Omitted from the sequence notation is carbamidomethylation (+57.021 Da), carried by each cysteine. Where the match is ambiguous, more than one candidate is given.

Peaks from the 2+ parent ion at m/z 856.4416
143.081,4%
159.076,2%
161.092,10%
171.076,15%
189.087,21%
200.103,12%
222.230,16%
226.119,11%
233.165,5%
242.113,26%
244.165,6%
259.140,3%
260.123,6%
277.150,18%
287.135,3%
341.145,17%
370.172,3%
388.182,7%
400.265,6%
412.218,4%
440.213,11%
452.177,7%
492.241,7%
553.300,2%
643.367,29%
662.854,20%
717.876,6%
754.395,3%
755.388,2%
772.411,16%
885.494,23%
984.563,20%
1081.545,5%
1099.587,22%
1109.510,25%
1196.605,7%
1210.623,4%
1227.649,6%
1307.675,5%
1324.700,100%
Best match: TSAQPQDVIEGWRPK
Estimated confidence: very strong
Modified residues: none
Elemental formula: C75H118N22O24
Calculated mass: 1710.8689 Da
Matched intensity: 85%
Protein match: GST N-terminal domain-containing protein (KK1_020158, A0A151U9E4)
Location: 247-261
Neutral mass: 1710.869 Da
Order not fixed by the main ion series: T1-S2, G11-W12, P14-K15
What each peak is:
* 159.076 = SA internal
* 161.092 = a2
* 171.076 = b2-H2O
* 189.087 = b2
* 200.103 = AQ internal
* 226.119 = QP internal
* 242.113 = b3-H2O
* 244.165 = y2
* 260.123 = b3
* 287.135 = SAQ internal
* 341.145 = PQD internal
* 370.172 = b4-H2O
* 388.182 = b4
* 400.265 = y3
* 440.213 = PQDV internal
* 553.300 = PQDVI internal
* 643.367 = y5
* 662.854 = y11++
* 717.876 = y12-H2O++
* 754.395 = y6-H2O
* 755.388 = y6-NH3
* 772.411 = y6
* 885.494 = y7
* 984.563 = y8
* 1099.587 = y9
* 1109.510 = b11-NH3
* 1210.623 = y10-NH3
* 1227.649 = y10
* 1307.675 = y11-NH3
* 1324.700 = y11

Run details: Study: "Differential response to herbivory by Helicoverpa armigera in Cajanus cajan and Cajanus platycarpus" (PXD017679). The sample was taken from Cajanus cajan. Experimental condition: material: leaf. Protease used: trypsin. MS used: Q Exactive HF.